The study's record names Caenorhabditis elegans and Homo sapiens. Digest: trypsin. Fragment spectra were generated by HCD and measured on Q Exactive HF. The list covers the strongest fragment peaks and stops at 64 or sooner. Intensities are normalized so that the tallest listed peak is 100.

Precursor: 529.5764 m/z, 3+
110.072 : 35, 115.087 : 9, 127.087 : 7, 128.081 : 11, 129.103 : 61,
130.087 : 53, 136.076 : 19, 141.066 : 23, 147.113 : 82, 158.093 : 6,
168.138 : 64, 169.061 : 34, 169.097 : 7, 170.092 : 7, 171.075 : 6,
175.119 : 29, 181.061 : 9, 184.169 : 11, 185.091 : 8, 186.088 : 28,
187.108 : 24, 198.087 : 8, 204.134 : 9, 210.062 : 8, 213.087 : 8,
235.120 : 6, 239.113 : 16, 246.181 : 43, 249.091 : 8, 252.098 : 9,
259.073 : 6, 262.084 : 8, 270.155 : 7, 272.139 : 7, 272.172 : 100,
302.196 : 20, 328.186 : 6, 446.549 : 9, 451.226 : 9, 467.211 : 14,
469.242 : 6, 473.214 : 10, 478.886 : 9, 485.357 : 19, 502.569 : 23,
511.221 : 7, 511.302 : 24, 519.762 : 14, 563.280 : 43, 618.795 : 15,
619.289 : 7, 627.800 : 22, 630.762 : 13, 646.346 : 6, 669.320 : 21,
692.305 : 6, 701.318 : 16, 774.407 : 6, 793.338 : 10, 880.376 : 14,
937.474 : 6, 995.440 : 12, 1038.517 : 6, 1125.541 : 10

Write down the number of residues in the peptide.
13 residues in total.

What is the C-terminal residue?
Lysine, K.

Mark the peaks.
y1 +K (147.11); y2 +V (246.18); y5 +RDE (646.35); y6 +Q (774.41); y7 +Y (937.47); y7^2 (469.24); y8 +T (1038.52); y8^2 (519.76); y9 +S (1125.54); y9^2 (563.28); y10^2 +E (627.80); y11^2 +M(ox) (701.32); b2 +AN (186.09); y1-H2O (129.10); y1-NH3 (130.09); y10-H2O^2 (618.80); y10-NH3^2 (619.29); y11-CH4SO^2 (669.32); y11-H2O^2 (692.31); b2-NH3 (169.06); a2 (158.09); Imm-Y (136.08)

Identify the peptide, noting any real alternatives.
  ANM(ox)ESTYQRDEVK (0.99)

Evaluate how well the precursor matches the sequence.
Theory gives m/z 529.5754; the error is then +2.0 ppm.

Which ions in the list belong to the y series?
y1, y2, y5, y6, y7, y8, y9, y10 and y11.

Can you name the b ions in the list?
b2.